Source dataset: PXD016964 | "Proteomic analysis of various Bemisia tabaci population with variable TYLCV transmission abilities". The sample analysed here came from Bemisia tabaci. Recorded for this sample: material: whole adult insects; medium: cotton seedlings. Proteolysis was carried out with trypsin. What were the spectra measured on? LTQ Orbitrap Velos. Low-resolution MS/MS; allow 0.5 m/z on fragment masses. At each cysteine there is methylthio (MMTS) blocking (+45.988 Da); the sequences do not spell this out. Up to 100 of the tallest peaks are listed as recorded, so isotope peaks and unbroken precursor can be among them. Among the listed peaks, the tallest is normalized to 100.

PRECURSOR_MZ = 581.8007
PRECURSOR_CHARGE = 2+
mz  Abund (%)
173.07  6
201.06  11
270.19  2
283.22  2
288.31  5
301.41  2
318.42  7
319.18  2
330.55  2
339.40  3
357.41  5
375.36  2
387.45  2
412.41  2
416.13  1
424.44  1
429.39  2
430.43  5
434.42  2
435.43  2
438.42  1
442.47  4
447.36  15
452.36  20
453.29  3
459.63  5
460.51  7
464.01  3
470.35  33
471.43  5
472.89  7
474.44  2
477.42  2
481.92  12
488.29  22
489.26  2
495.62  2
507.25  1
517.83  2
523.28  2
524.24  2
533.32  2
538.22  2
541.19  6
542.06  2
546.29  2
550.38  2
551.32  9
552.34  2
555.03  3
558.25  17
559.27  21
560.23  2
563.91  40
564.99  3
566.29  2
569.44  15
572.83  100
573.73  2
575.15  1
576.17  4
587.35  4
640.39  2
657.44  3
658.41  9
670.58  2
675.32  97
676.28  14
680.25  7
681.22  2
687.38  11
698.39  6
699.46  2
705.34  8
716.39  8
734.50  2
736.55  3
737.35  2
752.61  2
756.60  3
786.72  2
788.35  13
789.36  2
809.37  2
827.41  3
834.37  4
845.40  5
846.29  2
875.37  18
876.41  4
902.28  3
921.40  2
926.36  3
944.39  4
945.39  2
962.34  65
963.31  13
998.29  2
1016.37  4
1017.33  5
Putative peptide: SLSSIVEEGNK [0.99]
Elemental formula: C48H83N13O20 | Monoisotopic mass: 1161.5877 Da | Explained intensity: 68% | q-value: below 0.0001 | Organism: Bemisia tabaci | Neutral mass: 1161.587 Da | Residues the ladder does not order: S1-L2
Fragment annotation:
173.07	a(2)
201.06	b(2)
375.36	b(4)
447.36	y(4)
470.35	b(5)-H2O
471.43	b(5)-H2O isotope
481.92	y(9)++
488.29	b(5)
489.26	b(5) isotope
558.25	y(5)-H2O
559.27	y(5)-NH3 or a(6)
569.44	b(6)-H2O
572.83	precursor-H2O++
576.17	y(5)
587.35	b(6)
658.41	y(6)-NH3
675.32	y(6)
676.28	y(6) isotope
698.39	b(7)-H2O
699.46	b(7)-H2O isotope
716.39	b(7)
788.35	y(7)
789.36	y(7) isotope
827.41	b(8)-H2O
845.40	b(8)
846.29	b(8) isotope
875.37	y(8)
876.41	y(8) isotope
902.28	b(9)
944.39	y(9)-H2O
962.34	y(9)
963.31	y(9) isotope
1016.37	b(10)